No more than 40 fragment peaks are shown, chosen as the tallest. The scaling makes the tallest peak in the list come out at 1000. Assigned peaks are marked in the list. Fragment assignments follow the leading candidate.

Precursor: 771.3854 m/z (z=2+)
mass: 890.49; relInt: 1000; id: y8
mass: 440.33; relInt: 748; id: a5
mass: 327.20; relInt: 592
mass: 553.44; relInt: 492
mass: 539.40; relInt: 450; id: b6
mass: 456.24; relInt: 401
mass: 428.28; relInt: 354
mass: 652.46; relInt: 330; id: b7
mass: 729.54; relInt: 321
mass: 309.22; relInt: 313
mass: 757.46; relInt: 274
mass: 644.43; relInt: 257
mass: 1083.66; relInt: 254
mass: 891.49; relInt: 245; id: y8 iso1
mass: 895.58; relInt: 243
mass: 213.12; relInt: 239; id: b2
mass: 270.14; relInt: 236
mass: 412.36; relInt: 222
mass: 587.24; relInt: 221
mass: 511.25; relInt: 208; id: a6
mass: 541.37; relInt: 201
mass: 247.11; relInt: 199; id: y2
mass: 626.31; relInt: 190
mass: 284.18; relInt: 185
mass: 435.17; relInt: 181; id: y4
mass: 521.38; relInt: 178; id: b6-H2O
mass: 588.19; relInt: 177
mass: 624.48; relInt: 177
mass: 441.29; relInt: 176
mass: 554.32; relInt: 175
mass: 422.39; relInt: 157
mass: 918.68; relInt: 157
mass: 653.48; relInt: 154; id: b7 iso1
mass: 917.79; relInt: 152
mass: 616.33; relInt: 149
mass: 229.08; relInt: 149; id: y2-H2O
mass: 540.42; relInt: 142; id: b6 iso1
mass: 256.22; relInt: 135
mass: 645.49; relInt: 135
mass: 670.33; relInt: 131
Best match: IVPASAIPDGWMGLD (55%)
Neutral mass: 1540.756 Da

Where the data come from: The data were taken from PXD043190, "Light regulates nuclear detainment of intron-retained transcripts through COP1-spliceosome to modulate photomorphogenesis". The sample material stems from Arabidopsis thaliana. Sample conditions: genotype: DCS4 overexpression (Flag tag); treatment: immunoprecipitation bait DCS4 (Flag tag). The peptides come from proteins digested with trypsin. MS instrument: Orbitrap Fusion | fragmentation: HCD. MS2 resolution: low (0.5 m/z tolerance).